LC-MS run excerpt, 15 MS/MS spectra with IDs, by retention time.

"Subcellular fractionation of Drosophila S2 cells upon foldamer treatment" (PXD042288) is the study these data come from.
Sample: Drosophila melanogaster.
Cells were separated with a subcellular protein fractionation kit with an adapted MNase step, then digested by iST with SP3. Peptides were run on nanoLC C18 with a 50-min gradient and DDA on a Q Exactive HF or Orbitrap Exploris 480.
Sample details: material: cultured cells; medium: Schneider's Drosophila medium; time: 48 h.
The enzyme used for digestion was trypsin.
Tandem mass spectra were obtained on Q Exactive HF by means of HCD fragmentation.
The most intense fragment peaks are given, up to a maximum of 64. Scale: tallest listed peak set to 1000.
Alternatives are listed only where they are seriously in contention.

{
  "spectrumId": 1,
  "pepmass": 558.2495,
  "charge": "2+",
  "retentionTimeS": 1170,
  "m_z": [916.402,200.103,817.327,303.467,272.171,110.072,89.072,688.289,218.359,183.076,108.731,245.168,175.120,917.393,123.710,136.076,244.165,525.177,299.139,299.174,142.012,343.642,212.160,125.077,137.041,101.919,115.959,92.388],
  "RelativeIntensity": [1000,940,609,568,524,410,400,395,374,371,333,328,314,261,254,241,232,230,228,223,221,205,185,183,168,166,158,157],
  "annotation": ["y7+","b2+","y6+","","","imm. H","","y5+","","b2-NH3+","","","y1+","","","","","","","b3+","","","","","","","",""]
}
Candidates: {"AQVEC[+58.0055]QSHR": 0.90}

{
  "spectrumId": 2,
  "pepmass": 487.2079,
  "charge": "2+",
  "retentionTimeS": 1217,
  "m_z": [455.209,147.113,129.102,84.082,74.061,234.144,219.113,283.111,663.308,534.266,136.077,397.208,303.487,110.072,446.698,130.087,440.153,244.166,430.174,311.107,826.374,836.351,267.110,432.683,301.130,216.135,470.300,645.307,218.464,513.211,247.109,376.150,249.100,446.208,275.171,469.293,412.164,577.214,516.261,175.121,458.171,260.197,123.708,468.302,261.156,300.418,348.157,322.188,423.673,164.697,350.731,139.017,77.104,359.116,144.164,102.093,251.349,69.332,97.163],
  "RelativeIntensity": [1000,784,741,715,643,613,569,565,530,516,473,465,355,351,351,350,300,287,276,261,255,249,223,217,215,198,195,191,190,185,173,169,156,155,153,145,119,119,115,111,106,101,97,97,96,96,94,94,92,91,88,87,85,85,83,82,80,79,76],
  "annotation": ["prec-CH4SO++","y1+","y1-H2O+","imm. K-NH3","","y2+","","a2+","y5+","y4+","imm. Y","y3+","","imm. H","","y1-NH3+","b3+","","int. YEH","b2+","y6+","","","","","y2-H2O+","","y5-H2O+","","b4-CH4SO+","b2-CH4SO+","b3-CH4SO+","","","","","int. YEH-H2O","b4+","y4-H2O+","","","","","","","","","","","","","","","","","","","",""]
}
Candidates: {"M(ox)YEHYSK": 0.99}

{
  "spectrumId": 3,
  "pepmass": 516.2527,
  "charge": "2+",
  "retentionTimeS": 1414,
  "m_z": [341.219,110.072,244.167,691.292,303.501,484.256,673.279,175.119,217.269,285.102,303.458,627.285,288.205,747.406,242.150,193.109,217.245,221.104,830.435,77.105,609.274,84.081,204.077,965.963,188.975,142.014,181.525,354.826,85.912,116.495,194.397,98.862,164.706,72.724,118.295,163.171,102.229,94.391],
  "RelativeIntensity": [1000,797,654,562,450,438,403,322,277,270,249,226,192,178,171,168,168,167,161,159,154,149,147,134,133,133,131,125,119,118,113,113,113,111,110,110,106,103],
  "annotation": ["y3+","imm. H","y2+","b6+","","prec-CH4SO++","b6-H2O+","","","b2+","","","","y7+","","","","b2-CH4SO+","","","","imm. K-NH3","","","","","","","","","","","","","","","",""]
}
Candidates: {"HM(ox)VGSYPPK": 0.90}

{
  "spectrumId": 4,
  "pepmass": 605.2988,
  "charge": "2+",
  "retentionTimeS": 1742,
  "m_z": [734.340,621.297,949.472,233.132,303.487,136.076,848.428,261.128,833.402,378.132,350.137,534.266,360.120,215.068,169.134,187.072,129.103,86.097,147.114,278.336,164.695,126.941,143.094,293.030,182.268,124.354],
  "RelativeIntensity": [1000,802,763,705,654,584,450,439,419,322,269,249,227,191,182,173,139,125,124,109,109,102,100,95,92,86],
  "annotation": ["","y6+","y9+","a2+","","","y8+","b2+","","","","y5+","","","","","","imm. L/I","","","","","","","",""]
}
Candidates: {"M(ox)LTNLSGTSNR": 0.90}

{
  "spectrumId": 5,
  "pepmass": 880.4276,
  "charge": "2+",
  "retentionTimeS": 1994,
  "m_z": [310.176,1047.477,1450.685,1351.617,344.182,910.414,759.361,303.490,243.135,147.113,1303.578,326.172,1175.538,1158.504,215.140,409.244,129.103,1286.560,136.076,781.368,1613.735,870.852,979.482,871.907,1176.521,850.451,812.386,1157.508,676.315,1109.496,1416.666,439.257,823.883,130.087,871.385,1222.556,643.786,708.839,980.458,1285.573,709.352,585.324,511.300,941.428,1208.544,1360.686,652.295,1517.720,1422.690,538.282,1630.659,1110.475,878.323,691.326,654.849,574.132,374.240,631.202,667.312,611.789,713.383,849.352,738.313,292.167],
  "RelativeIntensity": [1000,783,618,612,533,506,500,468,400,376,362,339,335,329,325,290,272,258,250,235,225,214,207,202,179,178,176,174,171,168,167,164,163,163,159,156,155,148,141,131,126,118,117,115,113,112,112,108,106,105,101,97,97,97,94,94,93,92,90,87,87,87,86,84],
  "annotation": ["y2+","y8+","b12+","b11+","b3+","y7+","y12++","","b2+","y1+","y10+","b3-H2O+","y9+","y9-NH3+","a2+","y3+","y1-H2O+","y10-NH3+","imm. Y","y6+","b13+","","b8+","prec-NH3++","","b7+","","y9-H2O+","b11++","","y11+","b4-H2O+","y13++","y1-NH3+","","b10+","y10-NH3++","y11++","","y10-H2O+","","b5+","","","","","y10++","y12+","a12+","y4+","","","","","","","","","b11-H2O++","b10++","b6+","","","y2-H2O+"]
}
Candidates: {"LETLQQHENEEVYK": 0.99}

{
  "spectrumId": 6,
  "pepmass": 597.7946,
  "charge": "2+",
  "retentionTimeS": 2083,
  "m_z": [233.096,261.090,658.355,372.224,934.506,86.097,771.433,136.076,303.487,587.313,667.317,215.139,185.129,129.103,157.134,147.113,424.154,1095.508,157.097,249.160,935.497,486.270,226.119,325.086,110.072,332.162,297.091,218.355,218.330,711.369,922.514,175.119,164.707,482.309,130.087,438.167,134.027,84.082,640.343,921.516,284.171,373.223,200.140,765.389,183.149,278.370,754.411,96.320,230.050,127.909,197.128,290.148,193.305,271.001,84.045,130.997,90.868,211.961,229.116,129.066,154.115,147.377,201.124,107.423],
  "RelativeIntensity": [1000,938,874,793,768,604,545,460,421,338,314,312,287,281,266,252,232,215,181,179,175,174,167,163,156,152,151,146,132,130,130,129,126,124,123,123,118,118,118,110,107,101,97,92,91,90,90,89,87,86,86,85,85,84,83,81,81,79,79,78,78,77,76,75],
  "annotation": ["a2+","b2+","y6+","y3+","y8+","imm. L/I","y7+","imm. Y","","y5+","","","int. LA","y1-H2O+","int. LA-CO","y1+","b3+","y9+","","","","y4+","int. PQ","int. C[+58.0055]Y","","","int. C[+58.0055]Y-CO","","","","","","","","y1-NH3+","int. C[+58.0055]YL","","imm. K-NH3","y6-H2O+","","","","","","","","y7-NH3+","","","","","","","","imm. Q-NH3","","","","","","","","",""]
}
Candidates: {"VC[+58.0055]YLATNPQK": 0.90}

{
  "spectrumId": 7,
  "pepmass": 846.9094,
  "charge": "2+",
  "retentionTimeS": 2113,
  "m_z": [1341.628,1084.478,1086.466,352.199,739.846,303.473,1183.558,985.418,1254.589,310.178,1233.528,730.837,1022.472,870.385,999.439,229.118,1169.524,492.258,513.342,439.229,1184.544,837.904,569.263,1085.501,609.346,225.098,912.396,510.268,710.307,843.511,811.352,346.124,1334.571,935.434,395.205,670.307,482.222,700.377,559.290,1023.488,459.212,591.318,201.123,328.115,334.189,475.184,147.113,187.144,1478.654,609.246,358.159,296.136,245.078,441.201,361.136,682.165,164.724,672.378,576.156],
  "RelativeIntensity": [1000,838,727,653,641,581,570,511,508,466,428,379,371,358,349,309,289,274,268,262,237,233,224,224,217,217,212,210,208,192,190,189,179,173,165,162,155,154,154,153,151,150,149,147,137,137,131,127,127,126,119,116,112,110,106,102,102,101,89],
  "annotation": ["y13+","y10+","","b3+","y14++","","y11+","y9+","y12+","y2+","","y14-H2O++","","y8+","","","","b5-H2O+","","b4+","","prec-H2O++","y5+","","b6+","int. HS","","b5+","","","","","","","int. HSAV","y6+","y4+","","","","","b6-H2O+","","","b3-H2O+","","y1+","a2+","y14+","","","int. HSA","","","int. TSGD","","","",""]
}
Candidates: {"TLHSAVVDAETSGDYK": 0.99}

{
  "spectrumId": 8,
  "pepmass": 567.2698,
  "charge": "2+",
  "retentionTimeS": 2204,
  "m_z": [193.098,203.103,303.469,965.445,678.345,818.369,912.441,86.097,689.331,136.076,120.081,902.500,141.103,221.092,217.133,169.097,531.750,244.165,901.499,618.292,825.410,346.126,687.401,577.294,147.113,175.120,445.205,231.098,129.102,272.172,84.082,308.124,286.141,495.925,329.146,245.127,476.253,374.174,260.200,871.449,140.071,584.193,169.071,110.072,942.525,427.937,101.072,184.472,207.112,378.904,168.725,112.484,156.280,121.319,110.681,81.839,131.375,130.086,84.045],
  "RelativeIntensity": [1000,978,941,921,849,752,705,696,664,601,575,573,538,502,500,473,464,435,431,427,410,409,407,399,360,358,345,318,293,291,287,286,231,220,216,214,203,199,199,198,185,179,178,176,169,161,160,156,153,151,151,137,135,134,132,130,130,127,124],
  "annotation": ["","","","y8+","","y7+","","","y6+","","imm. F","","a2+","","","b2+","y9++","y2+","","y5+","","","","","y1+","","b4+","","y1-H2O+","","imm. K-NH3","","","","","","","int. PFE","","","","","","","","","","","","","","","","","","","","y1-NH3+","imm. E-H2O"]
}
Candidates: {"APFEAVC[+58.0055]NPK": 0.90}
Probably mixed in: GYSFTTTAER/2 at m/z 566.77, with y1+ 175.120, b2+ 221.092, b3+ 308.124, y5+ 577.294, y6+ 678.345, y7+ 825.410, y8+ 912.441

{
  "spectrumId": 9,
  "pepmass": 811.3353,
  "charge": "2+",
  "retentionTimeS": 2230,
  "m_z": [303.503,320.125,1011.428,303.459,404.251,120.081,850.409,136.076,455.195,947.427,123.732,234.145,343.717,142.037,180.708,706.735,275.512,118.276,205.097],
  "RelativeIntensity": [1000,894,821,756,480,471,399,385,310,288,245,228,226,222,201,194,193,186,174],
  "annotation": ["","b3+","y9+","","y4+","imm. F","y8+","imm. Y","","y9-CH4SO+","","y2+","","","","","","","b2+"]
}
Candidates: {"FGDYQC[+58.0055]NNAM[+15.9949]GLSK": 0.90}

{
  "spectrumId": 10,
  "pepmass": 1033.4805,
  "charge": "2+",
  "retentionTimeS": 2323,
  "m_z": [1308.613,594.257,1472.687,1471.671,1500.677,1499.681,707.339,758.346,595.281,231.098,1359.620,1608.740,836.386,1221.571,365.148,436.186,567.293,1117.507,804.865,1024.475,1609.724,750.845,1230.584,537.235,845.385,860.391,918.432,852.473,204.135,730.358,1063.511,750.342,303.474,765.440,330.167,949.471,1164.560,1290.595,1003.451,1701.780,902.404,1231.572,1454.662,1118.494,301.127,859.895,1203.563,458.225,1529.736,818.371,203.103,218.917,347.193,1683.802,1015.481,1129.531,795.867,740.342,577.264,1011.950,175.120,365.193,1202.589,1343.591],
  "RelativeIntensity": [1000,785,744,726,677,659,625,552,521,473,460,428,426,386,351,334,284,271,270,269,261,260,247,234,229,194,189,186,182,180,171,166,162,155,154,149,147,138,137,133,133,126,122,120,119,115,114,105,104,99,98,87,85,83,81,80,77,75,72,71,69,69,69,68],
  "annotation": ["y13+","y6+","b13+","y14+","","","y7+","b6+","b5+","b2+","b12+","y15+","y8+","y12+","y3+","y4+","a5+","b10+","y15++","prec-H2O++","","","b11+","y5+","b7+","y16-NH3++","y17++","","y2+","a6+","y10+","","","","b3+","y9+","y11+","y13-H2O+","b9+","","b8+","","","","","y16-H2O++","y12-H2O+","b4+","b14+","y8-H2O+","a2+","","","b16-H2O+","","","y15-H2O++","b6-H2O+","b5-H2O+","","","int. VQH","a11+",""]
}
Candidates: {"TEVQHYSGTNIELGTAC[+58.0055]GK": 0.90}

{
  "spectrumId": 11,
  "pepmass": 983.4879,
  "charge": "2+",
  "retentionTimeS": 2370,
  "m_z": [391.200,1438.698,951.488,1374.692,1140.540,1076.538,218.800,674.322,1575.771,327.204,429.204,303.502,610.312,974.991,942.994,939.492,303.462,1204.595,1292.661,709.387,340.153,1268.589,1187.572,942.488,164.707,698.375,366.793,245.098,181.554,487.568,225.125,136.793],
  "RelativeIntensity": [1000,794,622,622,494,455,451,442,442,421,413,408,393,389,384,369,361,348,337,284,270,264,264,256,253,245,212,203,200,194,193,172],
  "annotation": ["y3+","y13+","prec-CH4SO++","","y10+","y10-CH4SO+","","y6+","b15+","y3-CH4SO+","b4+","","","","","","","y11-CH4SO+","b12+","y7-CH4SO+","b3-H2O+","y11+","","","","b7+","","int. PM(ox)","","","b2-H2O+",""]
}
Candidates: {"ELDAVGIQHTEVGPEPM(ox)K": 0.90}

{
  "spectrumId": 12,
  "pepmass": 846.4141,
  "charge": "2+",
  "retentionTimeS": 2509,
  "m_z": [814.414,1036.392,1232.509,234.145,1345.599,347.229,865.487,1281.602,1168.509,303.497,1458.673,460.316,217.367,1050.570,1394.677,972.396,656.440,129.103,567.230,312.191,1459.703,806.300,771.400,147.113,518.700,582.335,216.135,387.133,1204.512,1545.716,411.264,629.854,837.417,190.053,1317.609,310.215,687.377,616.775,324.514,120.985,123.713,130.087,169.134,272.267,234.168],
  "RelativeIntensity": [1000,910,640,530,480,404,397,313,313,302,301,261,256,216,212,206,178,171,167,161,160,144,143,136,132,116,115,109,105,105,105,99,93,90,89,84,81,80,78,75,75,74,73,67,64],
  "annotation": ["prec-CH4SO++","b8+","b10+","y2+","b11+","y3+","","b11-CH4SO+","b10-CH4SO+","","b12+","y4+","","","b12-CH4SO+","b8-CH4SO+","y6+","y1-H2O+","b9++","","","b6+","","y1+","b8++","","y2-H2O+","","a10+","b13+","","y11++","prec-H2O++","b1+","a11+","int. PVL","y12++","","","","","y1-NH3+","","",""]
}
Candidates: {"(ac)-M(ox)EDRTDTEPVLLSK": 0.99}

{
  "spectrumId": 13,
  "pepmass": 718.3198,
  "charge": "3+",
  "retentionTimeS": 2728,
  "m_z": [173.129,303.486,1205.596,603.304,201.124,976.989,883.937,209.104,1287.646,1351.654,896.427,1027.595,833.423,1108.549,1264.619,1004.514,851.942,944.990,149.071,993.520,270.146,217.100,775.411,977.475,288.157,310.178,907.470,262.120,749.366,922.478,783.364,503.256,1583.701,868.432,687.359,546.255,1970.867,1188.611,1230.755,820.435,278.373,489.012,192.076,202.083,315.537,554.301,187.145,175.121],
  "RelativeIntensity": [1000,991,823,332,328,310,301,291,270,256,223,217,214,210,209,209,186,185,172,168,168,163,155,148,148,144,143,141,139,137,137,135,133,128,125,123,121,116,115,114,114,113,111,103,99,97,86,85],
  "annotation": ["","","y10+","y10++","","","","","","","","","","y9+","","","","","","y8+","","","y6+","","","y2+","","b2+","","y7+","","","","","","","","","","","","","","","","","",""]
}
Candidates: {"FNC[+58.0055]ENGGPAPDAFTNHIYK": 0.90}
Probably mixed in: TVSVTSNLSSDELM(ox)EQLRK/3 at m/z 718.36, with b2+ 201.124, b3+ 288.157, y6+ 820.435, y10+ 1264.619, y11+ 1351.654

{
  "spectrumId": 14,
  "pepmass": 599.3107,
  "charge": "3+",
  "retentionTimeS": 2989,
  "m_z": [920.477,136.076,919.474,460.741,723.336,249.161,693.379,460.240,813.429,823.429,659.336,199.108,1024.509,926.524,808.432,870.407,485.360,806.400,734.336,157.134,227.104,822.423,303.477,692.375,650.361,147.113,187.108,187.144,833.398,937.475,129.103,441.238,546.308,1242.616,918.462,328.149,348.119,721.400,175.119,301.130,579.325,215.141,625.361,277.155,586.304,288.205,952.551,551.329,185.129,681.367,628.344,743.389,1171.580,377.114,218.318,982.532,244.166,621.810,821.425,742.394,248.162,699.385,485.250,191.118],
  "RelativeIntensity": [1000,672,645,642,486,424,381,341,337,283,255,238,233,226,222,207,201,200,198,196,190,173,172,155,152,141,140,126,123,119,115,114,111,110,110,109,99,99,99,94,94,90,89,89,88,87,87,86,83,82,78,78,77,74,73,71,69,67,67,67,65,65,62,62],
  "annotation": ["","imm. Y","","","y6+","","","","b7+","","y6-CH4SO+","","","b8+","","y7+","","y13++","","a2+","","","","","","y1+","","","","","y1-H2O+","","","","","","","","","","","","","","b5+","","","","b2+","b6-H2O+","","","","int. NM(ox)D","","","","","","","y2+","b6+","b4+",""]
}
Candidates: {"AIYHTLNLFNM(ox)DVTK": 0.90}

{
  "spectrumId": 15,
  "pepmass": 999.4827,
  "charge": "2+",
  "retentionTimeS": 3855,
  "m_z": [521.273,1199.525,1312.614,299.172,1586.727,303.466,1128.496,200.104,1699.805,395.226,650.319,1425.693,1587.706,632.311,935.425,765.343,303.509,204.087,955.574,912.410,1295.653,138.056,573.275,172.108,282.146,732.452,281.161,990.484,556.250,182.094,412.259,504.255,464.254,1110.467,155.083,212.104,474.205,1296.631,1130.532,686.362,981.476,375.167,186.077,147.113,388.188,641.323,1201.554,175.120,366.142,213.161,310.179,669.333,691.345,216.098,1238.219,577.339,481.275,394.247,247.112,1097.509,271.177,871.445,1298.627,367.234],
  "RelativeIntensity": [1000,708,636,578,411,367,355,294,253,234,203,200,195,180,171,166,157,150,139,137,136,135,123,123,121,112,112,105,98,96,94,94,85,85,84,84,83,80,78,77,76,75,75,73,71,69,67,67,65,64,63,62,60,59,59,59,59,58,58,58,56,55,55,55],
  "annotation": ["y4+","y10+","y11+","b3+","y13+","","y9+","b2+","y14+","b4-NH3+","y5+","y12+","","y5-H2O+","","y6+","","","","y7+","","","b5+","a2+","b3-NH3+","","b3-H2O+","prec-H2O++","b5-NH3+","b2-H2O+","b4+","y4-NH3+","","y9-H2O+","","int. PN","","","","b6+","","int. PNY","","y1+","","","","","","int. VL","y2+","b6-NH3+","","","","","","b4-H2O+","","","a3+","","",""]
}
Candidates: {"QAVLC[+58.0055]ILAESFDEPNYK": 0.90}